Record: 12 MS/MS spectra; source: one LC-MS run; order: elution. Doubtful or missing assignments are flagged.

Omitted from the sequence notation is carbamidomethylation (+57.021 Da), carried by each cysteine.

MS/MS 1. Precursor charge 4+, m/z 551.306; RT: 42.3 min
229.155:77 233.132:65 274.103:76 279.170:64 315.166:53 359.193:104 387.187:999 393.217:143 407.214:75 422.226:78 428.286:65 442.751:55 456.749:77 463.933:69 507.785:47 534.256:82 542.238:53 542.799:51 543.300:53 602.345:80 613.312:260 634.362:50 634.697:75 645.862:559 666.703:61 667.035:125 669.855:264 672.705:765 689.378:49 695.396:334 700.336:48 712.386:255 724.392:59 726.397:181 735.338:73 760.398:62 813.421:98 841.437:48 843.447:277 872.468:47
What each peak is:
m/z 602.345: y10(2+)
m/z 645.862: y11(2+)
m/z 695.396: y12(2+)
m/z 463.933: y12(3+)
m/z 634.362: y16(3+)
m/z 672.705: y17(3+)
m/z 700.336: b6
m/z 813.421: b7
m/z 407.214: b7(2+)
m/z 456.749: b8(2+)
m/z 666.703: b18(3+)
m/z 634.697: y16(3+) 13C
m/z 667.035: b18(3+) 13C
Possible identities:
1. SVDNRQIVSGSRDKTIKLW, probability 90%
Matched intensity: 40% | Order not fixed by the main ion series: S1-V2, N4-Q6, G10-L18

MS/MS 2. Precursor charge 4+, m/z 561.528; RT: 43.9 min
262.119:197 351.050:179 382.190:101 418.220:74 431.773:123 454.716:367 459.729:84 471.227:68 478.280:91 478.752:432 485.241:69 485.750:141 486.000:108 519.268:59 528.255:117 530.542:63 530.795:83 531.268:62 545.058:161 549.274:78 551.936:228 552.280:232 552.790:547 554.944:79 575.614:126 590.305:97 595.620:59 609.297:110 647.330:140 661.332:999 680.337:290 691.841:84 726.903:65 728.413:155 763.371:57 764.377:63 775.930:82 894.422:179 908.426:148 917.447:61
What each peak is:
m/z 262.119: y2
m/z 418.220: y3
m/z 519.268: y4
m/z 590.305: y5
m/z 691.841: b15(2+)
m/z 485.241: b16(3+)
m/z 528.255: b17(3+)
m/z 551.936: b18(3+)
m/z 575.614: b19(3+)
m/z 609.297: b20(3+)
m/z 680.337: b22(3+)
Possible identities:
1. SGRRSSAPDTPGAAAAEAATRGW, probability 90%
Matched intensity: 22% | Order not fixed by the main ion series: S1-A15

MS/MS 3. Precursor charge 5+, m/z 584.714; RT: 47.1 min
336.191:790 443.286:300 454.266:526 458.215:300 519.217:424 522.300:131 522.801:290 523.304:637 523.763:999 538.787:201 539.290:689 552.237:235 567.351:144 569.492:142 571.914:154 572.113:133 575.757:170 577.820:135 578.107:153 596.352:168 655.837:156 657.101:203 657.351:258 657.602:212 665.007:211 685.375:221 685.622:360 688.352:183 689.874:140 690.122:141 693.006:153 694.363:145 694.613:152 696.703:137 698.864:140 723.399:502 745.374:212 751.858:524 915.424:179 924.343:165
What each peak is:
m/z 723.399: y12(2+)
m/z 688.352: b12(2+)
m/z 571.914: precursor-64(5+)
m/z 572.113: precursor-64(5+) 13C
Possible identities:
1. KQVM(+15.99)EEKVTATNVDIARVAPKYHLY, probability 60%

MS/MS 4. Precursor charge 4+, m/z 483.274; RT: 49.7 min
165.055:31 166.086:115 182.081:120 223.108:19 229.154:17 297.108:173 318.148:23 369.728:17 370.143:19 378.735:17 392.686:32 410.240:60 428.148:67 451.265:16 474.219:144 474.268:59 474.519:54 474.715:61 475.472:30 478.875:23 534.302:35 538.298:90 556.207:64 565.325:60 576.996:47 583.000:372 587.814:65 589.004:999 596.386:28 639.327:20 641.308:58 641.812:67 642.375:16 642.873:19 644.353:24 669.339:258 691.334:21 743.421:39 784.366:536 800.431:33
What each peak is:
m/z 166.086: y1
m/z 587.814: y11(2+)
m/z 644.353: y12(2+)
m/z 378.735: b8(2+)
m/z 565.325: b17(3+)
m/z 589.004: b18(3+)
m/z 369.728: b8-18(2+)
Possible identities:
1. KVLGTGSLSKSLNVHATAF, probability 60%

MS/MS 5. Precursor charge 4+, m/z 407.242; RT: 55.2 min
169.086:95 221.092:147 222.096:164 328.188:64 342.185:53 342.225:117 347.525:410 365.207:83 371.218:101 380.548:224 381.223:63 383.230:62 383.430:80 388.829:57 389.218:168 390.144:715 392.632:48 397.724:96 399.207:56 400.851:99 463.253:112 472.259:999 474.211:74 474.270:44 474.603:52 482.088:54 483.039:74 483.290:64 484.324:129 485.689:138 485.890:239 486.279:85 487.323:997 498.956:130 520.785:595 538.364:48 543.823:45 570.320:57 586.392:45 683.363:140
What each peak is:
m/z 487.323: y4
m/z 586.392: y5
m/z 342.225: y6(2+)
m/z 472.259: b9(2+)
m/z 520.785: b10(2+)
m/z 347.525: b10(3+)
m/z 570.320: b11(2+)
m/z 380.548: b11(3+)
m/z 498.956: b14(3+)
m/z 463.253: b9-18(2+)
Possible identities:
1. AGHQIHVSLPVNKLL, probability 90%
Matched intensity: 52% | Order not fixed by the main ion series: A1-L9, N12-L14

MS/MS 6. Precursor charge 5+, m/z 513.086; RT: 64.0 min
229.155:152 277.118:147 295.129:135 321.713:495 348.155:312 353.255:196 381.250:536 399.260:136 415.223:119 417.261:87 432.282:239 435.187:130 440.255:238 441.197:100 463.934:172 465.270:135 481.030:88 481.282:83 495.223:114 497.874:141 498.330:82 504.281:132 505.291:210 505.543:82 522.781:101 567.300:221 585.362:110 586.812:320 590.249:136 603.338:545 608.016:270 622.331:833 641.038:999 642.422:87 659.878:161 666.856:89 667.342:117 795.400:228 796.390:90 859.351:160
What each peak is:
m/z 465.270: y7(2+)
m/z 522.781: y8(2+)
m/z 586.812: y9(2+)
m/z 622.331: y10(2+)
m/z 415.223: y10(3+)
m/z 603.338: b11(2+)
m/z 659.878: b12(2+)
m/z 440.255: b12(3+)
m/z 463.934: b13(3+)
Possible identities:
1. ATKLFPKFSQGLAQDPTTRRIW, probability 60%

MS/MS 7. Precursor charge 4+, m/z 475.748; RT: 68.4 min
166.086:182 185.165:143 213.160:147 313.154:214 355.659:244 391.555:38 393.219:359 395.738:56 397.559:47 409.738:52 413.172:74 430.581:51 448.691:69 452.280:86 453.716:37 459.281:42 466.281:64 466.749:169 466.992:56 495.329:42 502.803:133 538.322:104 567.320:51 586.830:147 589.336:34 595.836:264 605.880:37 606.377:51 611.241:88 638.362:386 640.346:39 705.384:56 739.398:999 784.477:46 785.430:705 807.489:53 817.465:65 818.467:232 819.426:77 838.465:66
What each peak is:
m/z 166.086: y1
m/z 395.738: y7(2+)
m/z 452.280: y8(2+)
m/z 502.803: y9(2+)
m/z 538.322: y10(2+)
m/z 595.836: y11(2+)
m/z 397.559: y11(3+)
m/z 430.581: y12(3+)
m/z 611.241: b6
m/z 355.659: b7(2+)
m/z 413.172: b8(2+)
m/z 448.691: b9(2+)
m/z 586.830: y11-18(2+)
Possible identities:
1. AHSEADVDATIAAARRVF, probability 90%
Matched intensity: 27% | Order not fixed by the main ion series: A1-D6, A12-V17

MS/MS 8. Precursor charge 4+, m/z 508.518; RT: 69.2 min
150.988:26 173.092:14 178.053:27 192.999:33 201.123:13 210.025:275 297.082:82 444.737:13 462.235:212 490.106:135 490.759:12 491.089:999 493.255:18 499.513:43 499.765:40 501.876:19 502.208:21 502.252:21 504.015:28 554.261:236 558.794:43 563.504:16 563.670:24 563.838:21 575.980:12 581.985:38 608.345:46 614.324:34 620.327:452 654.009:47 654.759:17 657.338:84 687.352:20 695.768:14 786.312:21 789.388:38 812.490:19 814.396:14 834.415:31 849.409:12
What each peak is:
m/z 444.737: y7(2+)
m/z 502.252: y8(2+)
m/z 558.794: y9(2+)
m/z 581.985: y15(3+)
m/z 620.327: y16(3+)
m/z 654.009: y17(3+)
m/z 490.759: y17(4+)
m/z 173.092: b2
m/z 504.015: precursor-18(4+)
Possible identities:
1. ATDEKIGSLLDQSITRHF, probability 90%
Matched intensity: 20% | Order not fixed by the main ion series: E4-L9, Q12-F18

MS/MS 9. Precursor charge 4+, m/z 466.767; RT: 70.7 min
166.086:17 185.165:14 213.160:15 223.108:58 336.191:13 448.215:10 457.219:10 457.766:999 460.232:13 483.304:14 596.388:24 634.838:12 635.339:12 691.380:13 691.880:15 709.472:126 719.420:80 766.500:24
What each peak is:
m/z 166.086: y1
m/z 223.108: y2
m/z 634.838: y11(2+)
m/z 691.380: y12(2+)
m/z 483.304: b4
m/z 596.388: b5
m/z 766.500: b7
m/z 635.339: y11(2+) 13C
m/z 691.880: y12(2+) 13C
Possible identities:
1. RNLVIAVREM(+15.99)LTKTGF, probability 90%
Matched intensity: 13% | Order not fixed by the main ion series: R1-V4, A6-V7, R8-T14

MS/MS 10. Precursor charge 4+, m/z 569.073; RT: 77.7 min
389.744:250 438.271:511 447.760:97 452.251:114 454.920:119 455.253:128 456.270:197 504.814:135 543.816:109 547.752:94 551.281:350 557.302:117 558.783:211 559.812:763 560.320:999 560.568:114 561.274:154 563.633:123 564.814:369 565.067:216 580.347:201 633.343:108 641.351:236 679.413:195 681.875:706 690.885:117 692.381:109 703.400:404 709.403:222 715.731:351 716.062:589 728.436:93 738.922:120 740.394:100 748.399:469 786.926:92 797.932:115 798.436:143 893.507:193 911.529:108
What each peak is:
m/z 452.251: y4
m/z 580.347: y5
m/z 679.413: y6
m/z 389.744: y7(2+)
m/z 893.507: y8
m/z 633.343: y11(2+)
m/z 681.875: y12(2+)
m/z 454.920: y12(3+)
m/z 715.731: y19(3+)
m/z 557.302: b5
m/z 911.529: b8
m/z 456.270: b8(2+)
m/z 641.351: b11(2+)
m/z 690.885: b12(2+)
m/z 748.399: b13(2+)
m/z 797.932: b14(2+)
m/z 703.400: b19(3+)
m/z 447.760: b8-17(2+)
m/z 564.814: precursor-17(4+)
m/z 455.253: y12(3+) 13C
m/z 565.067: precursor-17(4+) 13C
m/z 716.062: y19(3+) 13C
m/z 798.436: b14(2+) 13C
Possible identities:
1. KANDKIQLPSWVDVVKTGKF, probability 99%
Matched intensity: 56% | Order not fixed by the main ion series: A2-K5, I6-L8, S10-W11, T17-K19

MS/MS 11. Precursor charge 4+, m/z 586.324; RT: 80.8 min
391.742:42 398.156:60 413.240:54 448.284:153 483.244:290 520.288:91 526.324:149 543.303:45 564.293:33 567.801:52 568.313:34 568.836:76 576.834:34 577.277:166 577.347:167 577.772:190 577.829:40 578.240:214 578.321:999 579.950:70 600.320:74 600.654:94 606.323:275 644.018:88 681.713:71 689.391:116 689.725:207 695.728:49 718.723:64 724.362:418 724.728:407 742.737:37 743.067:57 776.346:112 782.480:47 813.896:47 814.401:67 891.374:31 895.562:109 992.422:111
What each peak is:
m/z 724.362: y12(2+)
m/z 483.244: y12(3+)
m/z 606.323: y16(3+)
m/z 644.018: y17(3+)
m/z 681.713: y18(3+)
m/z 724.728: y19(3+)
m/z 413.240: b4
m/z 526.324: b5
m/z 782.480: b8
m/z 391.742: b8(2+)
m/z 895.562: b9
m/z 448.284: b9(2+)
Possible identities:
1. GIELIGAKLPSIDRAEDRELF, probability 90%
Matched intensity: 39% | Order not fixed by the main ion series: G1-I2, G6-K8, P10-F21

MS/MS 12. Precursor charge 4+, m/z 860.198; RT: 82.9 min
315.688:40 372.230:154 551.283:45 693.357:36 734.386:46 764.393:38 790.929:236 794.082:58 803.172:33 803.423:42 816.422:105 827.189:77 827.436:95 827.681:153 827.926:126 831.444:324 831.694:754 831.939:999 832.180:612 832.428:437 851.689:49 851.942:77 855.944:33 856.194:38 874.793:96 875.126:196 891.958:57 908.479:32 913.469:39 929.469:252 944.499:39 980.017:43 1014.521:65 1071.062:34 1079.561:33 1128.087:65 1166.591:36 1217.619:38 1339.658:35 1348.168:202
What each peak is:
m/z 372.230: y6(2+)
m/z 734.386: y13(2+)
m/z 790.929: y14(2+)
m/z 891.958: y16(2+)
m/z 794.082: y21(3+)
m/z 874.793: y23(3+)
m/z 831.444: y29(4+)
m/z 816.422: b7
m/z 929.469: b16(2+)
m/z 1014.521: b18(2+)
m/z 1071.062: b19(2+)
m/z 1128.087: b20(2+)
m/z 1348.168: b24(2+)
m/z 1166.591: y10-17
m/z 1339.658: b24-17(2+)
m/z 855.944: precursor-17(4+)
m/z 831.694: y29(4+) 13C
m/z 831.939: y29(4+) 13C2
m/z 856.194: precursor-17(4+) 13C
m/z 875.126: y23(3+) 13C
Possible identities:
1. DKTSLRDIERAIQESDIGINPNNDGERIRL, probability 90%
Matched intensity: 64% | Order not fixed by the main ion series: K2-D7, I8-E9, R10-E14, S15-D16, P21-D24, G25-L30

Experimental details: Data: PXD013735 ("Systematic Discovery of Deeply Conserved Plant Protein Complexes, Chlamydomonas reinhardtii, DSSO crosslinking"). The sample originates from Chlamydomonas reinhardtii. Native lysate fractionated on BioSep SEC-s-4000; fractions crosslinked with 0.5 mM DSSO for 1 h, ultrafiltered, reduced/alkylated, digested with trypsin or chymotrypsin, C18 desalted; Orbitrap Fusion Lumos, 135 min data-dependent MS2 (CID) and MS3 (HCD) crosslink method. The sample: run type: fraction series; strain: UTEX 90; material: whole-cell native extract; treatment: DSSO crosslinking (0.5 mM, 1 hour); extract: size exclusion chromatography fraction of native extract; fraction: SEC fraction 14. The proteins underwent chymotrypsin digestion. Fragmentation by CID; spectra measured on Orbitrap Fusion Lumos.